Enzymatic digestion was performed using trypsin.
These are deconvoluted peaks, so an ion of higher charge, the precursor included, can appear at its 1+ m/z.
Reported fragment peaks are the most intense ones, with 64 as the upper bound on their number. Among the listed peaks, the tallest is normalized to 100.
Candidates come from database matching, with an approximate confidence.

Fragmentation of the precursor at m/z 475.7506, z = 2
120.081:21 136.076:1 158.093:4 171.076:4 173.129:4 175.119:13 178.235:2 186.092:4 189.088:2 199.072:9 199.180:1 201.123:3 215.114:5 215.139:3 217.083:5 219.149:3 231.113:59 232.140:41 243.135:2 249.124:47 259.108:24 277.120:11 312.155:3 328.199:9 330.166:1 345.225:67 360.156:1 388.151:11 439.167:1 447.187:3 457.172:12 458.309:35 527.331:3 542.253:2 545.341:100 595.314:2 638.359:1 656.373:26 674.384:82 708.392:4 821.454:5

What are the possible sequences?
EFESILGR (0.99)

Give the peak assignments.
ion	m/z
F immonium	120.081
y1-17	158.093
int SI-28	173.129
y1	175.119
int ES-28	189.088
int ES-18	199.072
int SI	201.123
y2-17	215.114
int ES	217.083
y2	232.140
a2	249.124
b2-18	259.108
b2	277.120
int ESI-18	312.155
y3-17	328.199
int ESI	330.166
y3	345.225
b3-18	388.151
y4	458.309
y5-18	527.331
y5	545.341
y6-18	656.373
y6	674.384
y7	821.454

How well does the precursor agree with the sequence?
Calculation gives m/z 475.7507, hence an error of -0.3 ppm.

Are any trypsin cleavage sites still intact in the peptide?
None.